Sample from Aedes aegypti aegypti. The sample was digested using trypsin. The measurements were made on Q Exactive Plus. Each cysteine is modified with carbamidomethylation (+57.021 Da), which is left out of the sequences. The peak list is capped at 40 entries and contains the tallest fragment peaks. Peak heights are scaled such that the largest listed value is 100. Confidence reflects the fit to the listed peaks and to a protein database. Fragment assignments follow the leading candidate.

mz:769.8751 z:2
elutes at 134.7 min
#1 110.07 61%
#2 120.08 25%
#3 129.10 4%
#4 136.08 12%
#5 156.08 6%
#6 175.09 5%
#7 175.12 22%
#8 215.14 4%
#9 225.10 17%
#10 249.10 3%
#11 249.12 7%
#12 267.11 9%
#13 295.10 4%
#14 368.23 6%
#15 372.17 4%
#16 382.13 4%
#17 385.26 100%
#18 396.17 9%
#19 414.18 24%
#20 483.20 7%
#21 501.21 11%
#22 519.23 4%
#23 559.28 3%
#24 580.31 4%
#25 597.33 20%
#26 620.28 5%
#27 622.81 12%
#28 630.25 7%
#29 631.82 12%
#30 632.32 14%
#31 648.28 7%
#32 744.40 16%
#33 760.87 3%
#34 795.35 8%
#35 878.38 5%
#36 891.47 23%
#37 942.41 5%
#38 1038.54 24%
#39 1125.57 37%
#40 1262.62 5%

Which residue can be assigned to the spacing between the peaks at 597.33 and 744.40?
The match is phenylalanine (F): gap 147.07, residue mass 147.07.

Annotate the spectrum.
| m/z | ion |
|---|---|
| 175.12 | y1 |
| 385.26 | y3 |
| 597.33 | y5 |
| 744.40 | y6 |
| 891.47 | y7 |
| 1038.54 | y8 |
| 1125.57 | y9 |
| 1262.62 | y10 |
| 631.82 | y10++ |
| 414.18 | b3 |
| 501.21 | b4 |
| 648.28 | b5 |
| 795.35 | b6 |
| 942.41 | b7 |
| 368.23 | y3-NH3 |
| 580.31 | y5-NH3 |
| 622.81 | y10-H2O++ |
| 396.17 | b3-H2O |
| 483.20 | b4-H2O |
| 249.12 | a2 |
| 620.28 | a5 |
| 760.87 | precursor-H2O++ |
| 225.10 | internal HS |
| 249.10 | internal EH-H2O |
| 267.11 | internal EH |
| 372.17 | internal HSF |
| 519.23 | internal HSFF |
| 110.07 | H immonium |
| 120.08 | F immonium |
| 632.32 | y10++ isotope |

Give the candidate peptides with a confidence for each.
FEHSFFFPDPLR (prob. 99%)

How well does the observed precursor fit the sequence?
Taking 769.8750 as the calculated m/z, the error equals +0.2 ppm.

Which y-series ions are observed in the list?
y1, y3, y5, y6, y7, y8, y9 and y10.

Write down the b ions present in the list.
b3, b4, b5, b6 and b7.

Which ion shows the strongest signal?
m/z 385.26 corresponds to y3, i.e. the last 3 residues (PLR), charge 1+.